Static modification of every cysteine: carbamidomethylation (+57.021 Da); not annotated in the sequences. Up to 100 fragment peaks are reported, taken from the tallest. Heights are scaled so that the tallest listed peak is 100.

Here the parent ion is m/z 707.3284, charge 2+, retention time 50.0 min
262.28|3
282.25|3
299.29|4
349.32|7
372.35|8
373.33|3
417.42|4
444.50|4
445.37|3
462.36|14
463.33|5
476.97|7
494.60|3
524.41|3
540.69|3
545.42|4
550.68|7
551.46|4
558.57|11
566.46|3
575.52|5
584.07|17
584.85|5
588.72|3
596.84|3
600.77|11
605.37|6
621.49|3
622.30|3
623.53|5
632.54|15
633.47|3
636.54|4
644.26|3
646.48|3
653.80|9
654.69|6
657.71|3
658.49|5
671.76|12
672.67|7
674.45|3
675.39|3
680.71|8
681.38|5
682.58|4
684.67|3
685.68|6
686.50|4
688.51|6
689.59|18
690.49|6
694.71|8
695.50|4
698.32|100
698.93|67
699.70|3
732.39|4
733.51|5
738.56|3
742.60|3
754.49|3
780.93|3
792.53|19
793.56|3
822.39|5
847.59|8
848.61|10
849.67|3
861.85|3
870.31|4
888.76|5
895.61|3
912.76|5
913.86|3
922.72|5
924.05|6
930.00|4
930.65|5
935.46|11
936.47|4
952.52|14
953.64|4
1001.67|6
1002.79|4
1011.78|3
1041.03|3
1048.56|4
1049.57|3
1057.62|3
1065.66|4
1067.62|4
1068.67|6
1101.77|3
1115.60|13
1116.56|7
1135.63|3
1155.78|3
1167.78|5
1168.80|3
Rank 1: QGIYCCGLLSSR
Confidence in the match: 0.90
Formula: C58H96N18O19S2
Calculated monoisotopic mass: 1412.6541 Da
Error: -8.3 ppm
Matched intensity: 37%
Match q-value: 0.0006
From protein: PiggyBac transposable element-derived protein 5 (Pgbd5, D3YZI9)
Residues: 357-368
Explained peaks: {"262.28": "y2", "282.25": "b3-NH3", "299.29": "b3", "349.32": "y3", "462.36": "b4 or y4", "558.57": "y9^2", "575.52": "y5", "605.37": "b5-NH3", "622.30": "b5", "632.54": "y6", "633.47": "y6+i", "698.32": "prec-H2O^2", "792.53": "y7", "793.56": "y7+i", "822.39": "b7-NH3", "935.46": "b8-NH3", "936.47": "b8-NH3+i", "952.52": "y8 or b8", "1048.56": "b9-NH3", "1049.57": "b9-NH3+i", "1065.66": "b9", "1115.60": "y9", "1116.56": "y9+i", "1135.63": "b10-NH3"}

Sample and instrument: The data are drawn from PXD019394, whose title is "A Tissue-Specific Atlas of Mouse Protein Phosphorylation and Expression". organism=Mus musculus. Experimental condition: run type: fraction series; material: brain; extract: whole proteome, in-gel tryptic digest; fraction: 7. Peptides were produced with trypsin as the protease. Recorded with CID fragmentation (instrument: LTQ Orbitrap). MS2 resolution: low (0.5 m/z tolerance).